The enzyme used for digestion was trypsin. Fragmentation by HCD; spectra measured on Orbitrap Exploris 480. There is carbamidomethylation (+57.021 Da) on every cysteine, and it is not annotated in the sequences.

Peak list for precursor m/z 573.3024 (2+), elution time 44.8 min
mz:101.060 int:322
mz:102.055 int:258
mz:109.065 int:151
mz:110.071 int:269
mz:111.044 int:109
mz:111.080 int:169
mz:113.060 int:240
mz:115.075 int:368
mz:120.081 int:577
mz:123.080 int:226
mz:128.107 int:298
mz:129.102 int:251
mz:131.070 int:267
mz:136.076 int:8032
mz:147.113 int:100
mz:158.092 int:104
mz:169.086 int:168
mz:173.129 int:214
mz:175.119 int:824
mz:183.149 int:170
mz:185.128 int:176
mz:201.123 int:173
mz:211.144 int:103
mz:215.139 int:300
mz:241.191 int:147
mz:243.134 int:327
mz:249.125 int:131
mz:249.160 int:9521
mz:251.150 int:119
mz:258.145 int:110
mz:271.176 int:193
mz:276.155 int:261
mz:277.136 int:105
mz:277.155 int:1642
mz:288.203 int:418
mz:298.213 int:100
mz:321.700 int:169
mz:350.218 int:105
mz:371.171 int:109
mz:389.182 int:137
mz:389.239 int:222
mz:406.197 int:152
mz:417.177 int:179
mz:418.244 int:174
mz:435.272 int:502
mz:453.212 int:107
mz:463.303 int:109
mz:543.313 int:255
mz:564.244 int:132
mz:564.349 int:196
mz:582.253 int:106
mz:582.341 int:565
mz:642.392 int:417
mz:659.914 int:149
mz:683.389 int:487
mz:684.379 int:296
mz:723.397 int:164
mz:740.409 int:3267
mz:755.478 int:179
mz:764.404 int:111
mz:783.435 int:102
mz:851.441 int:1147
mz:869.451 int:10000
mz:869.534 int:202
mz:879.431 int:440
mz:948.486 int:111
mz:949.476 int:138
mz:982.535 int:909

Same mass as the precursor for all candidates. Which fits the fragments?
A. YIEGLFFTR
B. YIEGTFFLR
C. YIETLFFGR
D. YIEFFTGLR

It is B, YIEGTFFLR. Series b and y, matched ions: 7 for A, 10 for B, 6 for C and 7 for D.

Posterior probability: 99%
Fragment assignments: 175.12: y1+, 288.20: y2+, 435.27: y3+, 582.34: y4+, 683.39: y5+, 740.41: y6+, 869.45: y7+, 982.54: y8+, 277.16: b2+, 406.20: b3+, 158.09: y1-NH3+, 271.18: y2-NH3+, 418.24: y3-NH3+, 851.44: y7-H2O+, 249.16: a2+, 215.14: internal IE-CO, 243.13: internal IE, 249.13: internal TF, 453.21: internal GTFF, 102.06: E immonium, 120.08: F immonium, 136.08: Y immonium
Probably co-isolated: LVHIPEEELLPGLEK, charge 3, m/z 572.66; its peaks: 147.11: y1+, 276.16: y2+, 350.22: b3+, 389.24: y3+, 463.30: b4+, 543.31: y5+